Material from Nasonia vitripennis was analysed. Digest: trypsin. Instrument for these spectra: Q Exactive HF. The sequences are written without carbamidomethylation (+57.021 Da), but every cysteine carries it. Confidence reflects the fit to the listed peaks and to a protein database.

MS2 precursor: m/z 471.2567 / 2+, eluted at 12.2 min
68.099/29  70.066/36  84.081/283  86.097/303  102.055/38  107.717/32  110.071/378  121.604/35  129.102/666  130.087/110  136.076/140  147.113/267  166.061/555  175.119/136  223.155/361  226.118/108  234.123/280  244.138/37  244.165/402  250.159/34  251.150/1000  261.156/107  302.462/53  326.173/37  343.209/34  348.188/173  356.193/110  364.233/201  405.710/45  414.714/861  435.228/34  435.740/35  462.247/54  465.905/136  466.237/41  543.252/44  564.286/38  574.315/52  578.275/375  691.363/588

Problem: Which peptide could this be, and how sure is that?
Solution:
1. IHITESNK [very strong]

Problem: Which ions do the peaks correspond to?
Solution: 84.081: imm K-NH3; 86.097: imm L/I; 102.055: imm E; 110.071: imm H; 129.102: y1-H2O+; 130.087: y1-NH3+; 147.113: y1+; 223.155: a2+; 251.150: b2+; 261.156: y2+; 348.188: y3+; 364.233: b3+; 405.710: y7-H2O++; 414.714: y7++; 462.247: precursor-H2O++; 578.275: y5+; 691.363: y6+

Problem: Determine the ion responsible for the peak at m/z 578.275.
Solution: The signal at m/z 578.275 corresponds to y5+, namely the last 5 residues (TESNK), charge 1+.